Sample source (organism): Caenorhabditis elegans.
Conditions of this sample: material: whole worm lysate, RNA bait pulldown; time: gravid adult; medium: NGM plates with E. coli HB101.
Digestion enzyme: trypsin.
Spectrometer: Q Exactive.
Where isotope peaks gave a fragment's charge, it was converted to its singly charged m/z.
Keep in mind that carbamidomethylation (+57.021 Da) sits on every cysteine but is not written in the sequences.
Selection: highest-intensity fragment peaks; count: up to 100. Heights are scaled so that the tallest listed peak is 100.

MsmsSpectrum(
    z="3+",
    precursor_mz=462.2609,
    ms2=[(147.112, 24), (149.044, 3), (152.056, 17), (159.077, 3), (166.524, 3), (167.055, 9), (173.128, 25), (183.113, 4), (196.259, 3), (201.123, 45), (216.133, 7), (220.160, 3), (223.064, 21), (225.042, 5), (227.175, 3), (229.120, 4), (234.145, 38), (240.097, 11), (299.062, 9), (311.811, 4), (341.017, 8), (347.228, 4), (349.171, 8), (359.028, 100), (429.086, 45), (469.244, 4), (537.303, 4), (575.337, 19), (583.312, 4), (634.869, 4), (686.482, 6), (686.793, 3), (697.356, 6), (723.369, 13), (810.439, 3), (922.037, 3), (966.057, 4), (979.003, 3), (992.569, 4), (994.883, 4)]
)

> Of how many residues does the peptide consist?
Residues: 12.

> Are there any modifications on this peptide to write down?
No, none to report.

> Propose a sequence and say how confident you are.
DIKPENLLLDSK
Probability: 99%

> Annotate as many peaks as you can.
147.112 = y1, 201.123 = a2, 216.133 = y2-18, 229.120 = b2, 234.145 = y2, 349.171 = y3, 469.244 = internal KPEN, 575.337 = y5, 583.312 = b5, 697.356 = b6, 810.439 = b7